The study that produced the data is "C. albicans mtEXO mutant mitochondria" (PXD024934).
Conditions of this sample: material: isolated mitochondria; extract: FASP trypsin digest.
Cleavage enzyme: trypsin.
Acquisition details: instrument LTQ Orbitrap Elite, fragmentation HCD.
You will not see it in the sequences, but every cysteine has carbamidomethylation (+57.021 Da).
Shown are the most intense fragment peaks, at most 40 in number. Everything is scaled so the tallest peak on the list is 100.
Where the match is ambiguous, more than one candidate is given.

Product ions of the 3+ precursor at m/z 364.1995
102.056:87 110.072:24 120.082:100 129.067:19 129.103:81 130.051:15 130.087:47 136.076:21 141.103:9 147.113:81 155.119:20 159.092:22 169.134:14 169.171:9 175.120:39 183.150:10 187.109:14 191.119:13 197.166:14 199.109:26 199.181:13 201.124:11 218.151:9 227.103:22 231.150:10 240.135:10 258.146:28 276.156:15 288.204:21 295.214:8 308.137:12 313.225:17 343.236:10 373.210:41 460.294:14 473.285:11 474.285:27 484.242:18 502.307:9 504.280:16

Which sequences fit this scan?
KLAFEEPEK
Confidence in the match: 99%

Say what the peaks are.
120.08 (imm. F), 102.06 (imm. E), 129.10 (y1-18), 147.11 (y1), 130.09 (y1-17), 373.21 (y3), 258.15 (y2-18), 484.24 (y4-18), 313.23 (b3), 276.16 (y2), 460.29 (b4), 187.11 (y3^2), 295.21 (b3-18)

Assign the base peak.
Assignment for m/z 120.082: imm. F, i.e. the immonium ion of phenylalanine.

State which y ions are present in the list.
y1, y2 and y3.

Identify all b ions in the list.
b3 and b4.

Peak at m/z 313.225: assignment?
m/z 313.225 corresponds to b3, i.e. the first 3 residues (KLA), charge 1+.